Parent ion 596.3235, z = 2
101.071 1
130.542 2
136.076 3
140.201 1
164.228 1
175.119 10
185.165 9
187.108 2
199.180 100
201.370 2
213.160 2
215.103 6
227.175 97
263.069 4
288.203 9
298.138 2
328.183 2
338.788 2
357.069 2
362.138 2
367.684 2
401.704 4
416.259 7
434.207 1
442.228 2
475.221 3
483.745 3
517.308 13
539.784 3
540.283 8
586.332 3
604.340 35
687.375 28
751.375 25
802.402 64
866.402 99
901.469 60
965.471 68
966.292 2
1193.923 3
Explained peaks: 101.071 = imm Q, 175.119 = y1, 185.165 = internal LV-28, 187.108 = internal VD-28, 199.180 = a2, 213.160 = internal LV, 215.103 = internal VD, 227.175 = b2, 263.069 = internal DM[+15.9949], 288.203 = y2, 362.138 = internal VDM[+15.9949], 416.259 = y3, 475.221 = internal LVDM[+15.9949], 517.308 = y4, 539.784 = y9^2+, 586.332 = y5-18, 604.340 = y5, 687.375 = y6-64, 751.375 = y6, 802.402 = y7-64, 866.402 = y7, 901.469 = y8-64, 965.471 = y8
Sequence: LLVDM[+15.9949]STQLR 0.99
Modified residues: oxidation on M5 | Monoisotopic mass: 1190.6329 Da | Precursor error: -0.4 ppm | Share of listed intensity explained: 94% | Bond coverage: 9 of 9 | Neutral mass: 1190.632 Da | Order not shown by the fragments: none

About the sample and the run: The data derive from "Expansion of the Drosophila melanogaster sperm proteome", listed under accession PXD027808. The sample was prepared from Drosophila melanogaster. Sample details: strain: w1118; material: sperm from seminal vesicles; time: 7 days old; medium: cornmeal medium. Peptides were produced with trypsin as the protease. Measured on Q Exactive.